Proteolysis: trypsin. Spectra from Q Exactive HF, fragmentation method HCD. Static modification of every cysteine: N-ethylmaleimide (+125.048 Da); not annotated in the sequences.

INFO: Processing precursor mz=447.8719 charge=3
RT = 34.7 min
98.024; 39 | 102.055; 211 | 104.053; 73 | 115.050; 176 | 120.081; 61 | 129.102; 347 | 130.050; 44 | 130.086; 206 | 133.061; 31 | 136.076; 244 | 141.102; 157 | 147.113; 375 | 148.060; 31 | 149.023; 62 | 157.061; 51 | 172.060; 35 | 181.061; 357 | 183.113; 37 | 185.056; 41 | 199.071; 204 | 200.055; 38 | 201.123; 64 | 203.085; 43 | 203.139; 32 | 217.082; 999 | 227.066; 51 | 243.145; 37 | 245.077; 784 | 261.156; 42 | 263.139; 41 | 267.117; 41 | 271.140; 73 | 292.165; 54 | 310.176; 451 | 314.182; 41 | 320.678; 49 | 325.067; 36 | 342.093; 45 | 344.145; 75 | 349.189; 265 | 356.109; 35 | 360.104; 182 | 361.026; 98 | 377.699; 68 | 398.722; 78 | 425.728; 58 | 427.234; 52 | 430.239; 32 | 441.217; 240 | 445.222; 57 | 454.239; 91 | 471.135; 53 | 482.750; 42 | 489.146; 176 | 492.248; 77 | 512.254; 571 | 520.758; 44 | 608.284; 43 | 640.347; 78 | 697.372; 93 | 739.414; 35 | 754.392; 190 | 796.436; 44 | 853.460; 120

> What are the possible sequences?
1. DEDEVK[GG]AMYK, probability 99%

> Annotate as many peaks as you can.
immonium E: 102.055
immonium M: 104.053
y1-H2O: 129.102
y1-NH3: 130.086
immonium Y: 136.076
y1: 147.113
internal AM: 203.085
a2: 217.082
b2-H2O: 227.066
b2: 245.077
y2-H2O: 292.165
y2: 310.176
internal K[GG]A: 314.182
b3-H2O: 342.093
internal DEV: 344.145
b3: 360.104
y5++: 377.699
y6++: 427.234
y3: 441.217
internal K[GG]AM: 445.222
b4-H2O: 471.135
y7-H2O++: 482.750
b4: 489.146
y4: 512.254
internal K[GG]AMY: 608.284
y5: 754.392
y6: 853.460